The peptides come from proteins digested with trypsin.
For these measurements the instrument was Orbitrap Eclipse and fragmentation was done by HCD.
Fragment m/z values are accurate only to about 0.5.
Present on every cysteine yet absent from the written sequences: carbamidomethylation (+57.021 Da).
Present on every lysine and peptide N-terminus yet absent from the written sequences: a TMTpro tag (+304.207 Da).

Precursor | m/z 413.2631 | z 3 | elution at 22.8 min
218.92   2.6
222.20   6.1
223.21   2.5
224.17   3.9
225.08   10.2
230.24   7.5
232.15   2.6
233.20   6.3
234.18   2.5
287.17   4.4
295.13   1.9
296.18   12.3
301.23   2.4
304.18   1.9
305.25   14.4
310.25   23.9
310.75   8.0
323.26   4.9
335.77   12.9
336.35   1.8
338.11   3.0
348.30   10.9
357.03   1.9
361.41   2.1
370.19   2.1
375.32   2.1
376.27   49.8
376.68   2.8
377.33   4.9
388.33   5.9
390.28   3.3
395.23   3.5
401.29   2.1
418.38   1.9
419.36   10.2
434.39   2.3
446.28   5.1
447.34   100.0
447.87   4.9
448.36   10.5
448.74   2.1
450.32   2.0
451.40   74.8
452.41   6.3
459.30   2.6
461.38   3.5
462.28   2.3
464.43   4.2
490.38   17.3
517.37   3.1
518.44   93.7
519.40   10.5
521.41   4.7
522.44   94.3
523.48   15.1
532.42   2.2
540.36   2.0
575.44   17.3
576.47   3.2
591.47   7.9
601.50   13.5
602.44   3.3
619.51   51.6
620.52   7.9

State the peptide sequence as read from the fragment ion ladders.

Precursor at m/z 413.2631 and 3+, hence neutral mass 1236.767 Da.

From a start of water plus a proton (19.018), the y ions read from the C-terminal end:
y1 451.40: +432.38 = K(+304.21)
y2 522.44: +71.04 = A
y3 619.51: +97.07 = P
What is left from the last y ion to MH+: 618.26 = a gap consistent with Q + W, after taking off the terminal +304.21

b ladder from the N-terminus, baseline proton = 1.007:
b1 376.27: +375.26 = A with the terminal +304.21
b2 447.34: +71.07 = A
b3 518.44: +71.10 = A

b 518.44 plus y 619.51 differs from the neutral mass plus two protons by 100.83 = T

The peptide AAATPAK is the match, with a theoretical mass of 1236.769 Da.

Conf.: 0.99
Annotated peaks:
- 310.25: b4^2 or y3^2
- 348.30: a1
- 376.27: b1
- 419.36: a2
- 447.34: b2
- 451.40: y1
- 452.41: y1 iso1
- 490.38: a3
- 518.44: b3
- 519.40: b3 iso1
- 522.44: y2
- 523.48: y2 iso1
- 601.50: y3-H2O
- 619.51: y3
- 620.52: y3 iso1